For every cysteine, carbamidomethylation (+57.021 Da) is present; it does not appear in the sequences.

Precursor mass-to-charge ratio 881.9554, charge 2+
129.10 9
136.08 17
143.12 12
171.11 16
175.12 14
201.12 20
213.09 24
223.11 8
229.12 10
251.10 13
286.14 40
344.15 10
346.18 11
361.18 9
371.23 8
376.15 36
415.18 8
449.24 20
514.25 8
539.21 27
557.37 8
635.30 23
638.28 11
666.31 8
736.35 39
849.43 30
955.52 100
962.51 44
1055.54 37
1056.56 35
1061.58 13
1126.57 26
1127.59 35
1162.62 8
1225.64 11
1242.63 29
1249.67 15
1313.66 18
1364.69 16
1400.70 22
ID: VADLDSTVLITGESGTGK [almost certain, 99%]
Modified residues: none | Monoisotopic mass: 1761.8996 Da | Precursor error: -1.9 ppm | Matched intensity: 37% | Bond coverage: 11 of 17 | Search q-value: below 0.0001 | Protein: Sigma-54 dependent DNA-binding response regulator (MXAN_0937, Q1DDS5) | Residues: 160-177 | Precursor neutral mass: 1761.896 Da | Residues the ladder does not order: V1-A2, G12-E13, S14-K18
Peak annotations:
129.10 9 y(1)-H2O
136.08 17 ?
143.12 12 a(2)
171.11 16 b(2)
175.12 14 ?
201.12 20 ?
213.09 24 ?
223.11 8 ?
229.12 10 ?
251.10 13 ?
286.14 40 b(3)
344.15 10 int(DLD)
346.18 11 ?
361.18 9 ?
371.23 8 ?
376.15 36 ?
415.18 8 int(ADLD)
449.24 20 y(5)
514.25 8 b(5)
539.21 27 ?
557.37 8 ?
635.30 23 y(7)
638.28 11 ?
666.31 8 ?
736.35 39 y(8)
849.43 30 y(9)
955.52 100 ?
962.51 44 y(10)
1055.54 37 ?
1056.56 35 ?
1061.58 13 y(11)
1126.57 26 ?
1127.59 35 ?
1162.62 8 y(12)
1225.64 11 ?
1242.63 29 ?
1249.67 15 y(13)
1313.66 18 ?
1364.69 16 y(14)
1400.70 22 ?
Likely co-fragmented peptide: YSLSADATPGEVVIGER (2+), giving y(1) 175.12, b(2) 251.10, y(3) 361.18, y(9) 955.52, y(12) 1242.63, y(13) 1313.66, y(14) 1400.70

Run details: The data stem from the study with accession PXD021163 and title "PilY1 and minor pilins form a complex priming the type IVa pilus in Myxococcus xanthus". Source species: Myxococcus xanthus DK 1622. Conditions of this sample: strain: DK1622 derivative. Peptides were generated by digestion with trypsin. Instrument used: Q Exactive.